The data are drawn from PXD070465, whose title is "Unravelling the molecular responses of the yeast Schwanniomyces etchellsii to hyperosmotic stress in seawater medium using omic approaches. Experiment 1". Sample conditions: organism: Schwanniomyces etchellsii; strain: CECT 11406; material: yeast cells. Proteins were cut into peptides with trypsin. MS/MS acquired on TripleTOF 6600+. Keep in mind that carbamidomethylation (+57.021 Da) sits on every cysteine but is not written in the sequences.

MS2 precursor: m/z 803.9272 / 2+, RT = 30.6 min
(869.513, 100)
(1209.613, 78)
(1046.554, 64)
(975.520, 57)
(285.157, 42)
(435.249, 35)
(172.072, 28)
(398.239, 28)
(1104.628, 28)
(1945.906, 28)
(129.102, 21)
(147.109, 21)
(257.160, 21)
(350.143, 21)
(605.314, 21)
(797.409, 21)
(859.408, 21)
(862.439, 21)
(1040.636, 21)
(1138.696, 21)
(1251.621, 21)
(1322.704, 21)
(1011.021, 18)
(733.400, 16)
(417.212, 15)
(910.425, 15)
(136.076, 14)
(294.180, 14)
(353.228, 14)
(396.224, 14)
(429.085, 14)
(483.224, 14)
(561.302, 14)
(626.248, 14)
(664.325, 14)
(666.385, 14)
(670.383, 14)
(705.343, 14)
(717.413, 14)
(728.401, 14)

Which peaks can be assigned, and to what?
294.180 = y_2 +FK; 733.400 = y_6; 862.439 = y_7 +E; 975.520 = y_8 +I; 1046.554 = y_9 +A; 1209.613 = y_10 +Y; 605.314 = y_10 2+; 1322.704 = y_11 +I; 172.072 = b_2 +GN; 285.157 = b_3 +L; 398.239 = b_4 +I; 561.302 = b_5 +Y; 129.102 = y_1-H2O; 728.401 = b_7-NH3; 257.160 = a_3; 136.076 = immonium Y

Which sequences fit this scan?
GNLIYAIEQPDVFK
Conf.: very high